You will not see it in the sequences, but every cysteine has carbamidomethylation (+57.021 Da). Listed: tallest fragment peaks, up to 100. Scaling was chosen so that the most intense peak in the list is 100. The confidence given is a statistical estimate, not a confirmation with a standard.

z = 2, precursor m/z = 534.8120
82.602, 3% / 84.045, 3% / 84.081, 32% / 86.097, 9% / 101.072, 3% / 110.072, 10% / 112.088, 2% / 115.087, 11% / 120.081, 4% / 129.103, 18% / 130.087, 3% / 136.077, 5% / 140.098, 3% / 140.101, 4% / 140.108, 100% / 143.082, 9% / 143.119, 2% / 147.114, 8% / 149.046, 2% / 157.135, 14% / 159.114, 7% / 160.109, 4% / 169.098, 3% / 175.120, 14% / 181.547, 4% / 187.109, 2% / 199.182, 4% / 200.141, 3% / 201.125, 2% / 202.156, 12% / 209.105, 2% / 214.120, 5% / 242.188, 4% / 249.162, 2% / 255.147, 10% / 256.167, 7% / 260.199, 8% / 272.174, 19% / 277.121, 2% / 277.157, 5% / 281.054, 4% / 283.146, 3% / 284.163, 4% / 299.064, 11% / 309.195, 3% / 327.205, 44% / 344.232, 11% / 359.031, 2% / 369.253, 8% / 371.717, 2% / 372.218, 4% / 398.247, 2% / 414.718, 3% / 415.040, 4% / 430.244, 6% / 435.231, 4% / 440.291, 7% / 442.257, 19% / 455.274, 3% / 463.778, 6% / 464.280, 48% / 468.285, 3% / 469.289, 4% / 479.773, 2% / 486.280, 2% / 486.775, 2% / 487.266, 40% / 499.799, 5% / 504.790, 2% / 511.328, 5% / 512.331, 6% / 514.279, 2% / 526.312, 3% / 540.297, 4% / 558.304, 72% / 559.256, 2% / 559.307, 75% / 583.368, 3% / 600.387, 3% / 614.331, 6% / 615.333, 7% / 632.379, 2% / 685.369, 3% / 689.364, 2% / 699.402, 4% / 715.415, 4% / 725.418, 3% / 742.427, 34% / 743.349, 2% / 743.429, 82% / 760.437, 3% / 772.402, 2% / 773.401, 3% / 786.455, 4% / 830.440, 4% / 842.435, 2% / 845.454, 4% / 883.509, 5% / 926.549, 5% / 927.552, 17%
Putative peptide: AAK[Propionyl]K[Propionyl]AGGTPR (0.90)
Elemental formula: C46H81N15O14
Mass error: +0.7 ppm
Matched intensity: 29%
What each peak is: 175.120 y1, 272.174 y2, 430.244 y4, 487.266 y5, 558.304 y6, 742.427 y7, 371.717 y7++, 926.549 y8, 463.778 y8++, 143.082 b2, 327.205 b3, 511.328 b4, 255.147 y2-NH3, 540.297 y6-H2O, 309.195 b3-H2O, 115.087 a2, 440.291 int(AK[Propionyl]K[Propionyl]), 112.088 Imm-R-NH3

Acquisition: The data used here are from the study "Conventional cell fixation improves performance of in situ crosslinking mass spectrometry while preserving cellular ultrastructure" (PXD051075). Species in the dataset: Escherichia coli and Homo sapiens. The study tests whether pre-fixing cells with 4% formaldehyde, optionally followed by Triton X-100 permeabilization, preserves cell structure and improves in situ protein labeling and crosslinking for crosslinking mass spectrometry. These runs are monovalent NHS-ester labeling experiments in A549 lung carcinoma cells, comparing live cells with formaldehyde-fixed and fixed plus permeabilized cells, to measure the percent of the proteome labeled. The digest was prepared with trypsin. Spectra from Orbitrap Eclipse, fragmentation method HCD.